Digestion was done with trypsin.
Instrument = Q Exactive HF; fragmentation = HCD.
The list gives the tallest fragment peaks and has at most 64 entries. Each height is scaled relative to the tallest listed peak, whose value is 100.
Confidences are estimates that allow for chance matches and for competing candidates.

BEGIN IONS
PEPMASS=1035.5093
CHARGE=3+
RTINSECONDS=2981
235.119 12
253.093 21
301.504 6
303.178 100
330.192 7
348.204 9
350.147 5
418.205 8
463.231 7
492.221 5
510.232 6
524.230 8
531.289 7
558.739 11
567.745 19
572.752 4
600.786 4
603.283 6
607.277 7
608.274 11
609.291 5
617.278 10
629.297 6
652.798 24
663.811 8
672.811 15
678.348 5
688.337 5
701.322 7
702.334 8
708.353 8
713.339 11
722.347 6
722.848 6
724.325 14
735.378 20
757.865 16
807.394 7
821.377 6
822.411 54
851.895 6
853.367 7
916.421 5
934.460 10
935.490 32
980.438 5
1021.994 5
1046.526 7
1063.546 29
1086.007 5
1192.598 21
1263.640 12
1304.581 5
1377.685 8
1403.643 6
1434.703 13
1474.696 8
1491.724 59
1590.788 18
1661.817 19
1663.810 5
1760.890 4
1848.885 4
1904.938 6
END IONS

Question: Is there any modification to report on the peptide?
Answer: No modification to report.

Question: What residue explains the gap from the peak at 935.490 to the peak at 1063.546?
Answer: A difference of 128.056 is observed; it matches glutamine (Q), residue mass 128.059.

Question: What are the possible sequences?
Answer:
1) LPHDGSIVDEHGSVAVGGNAEQISGFLDQR - near certain, 99%

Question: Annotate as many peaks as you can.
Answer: 235.119 is int. PH, 253.093 is int. HD, 303.178 is y2+, 330.192 is b3-H2O+, 348.204 is b3+, 350.147 is int. PHD, 418.205 is y3+, 463.231 is b4+, 531.289 is y4+, 600.786 is b11++, 607.277 is b6+, 629.297 is b12++, 663.811 is b13-H2O++, 672.811 is b13++, 678.348 is y5+, 713.339 is b14-H2O++, 722.347 is b14++, 722.848 is b14++ isotope, 735.378 is y6+, 757.865 is b15++, 807.394 is b16++, 822.411 is y7+, 934.460 is b9+, 935.490 is y8+, 1046.526 is y9-NH3+, 1063.546 is y9+, 1192.598 is y10+, 1263.640 is y11+, 1377.685 is y12+, 1434.703 is y13+, 1474.696 is y14-NH3+, 1491.724 is y14+, 1590.788 is y15+, 1661.817 is y16+, 1760.890 is y17+, 1904.938 is y19+

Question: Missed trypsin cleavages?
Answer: Count: 0.

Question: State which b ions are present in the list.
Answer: b3, b4, b6, b9, b11, b12, b13, b14, b15 and b16.

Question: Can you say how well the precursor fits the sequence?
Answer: The error is +3.3 ppm relative to the theoretical m/z of 1035.5059.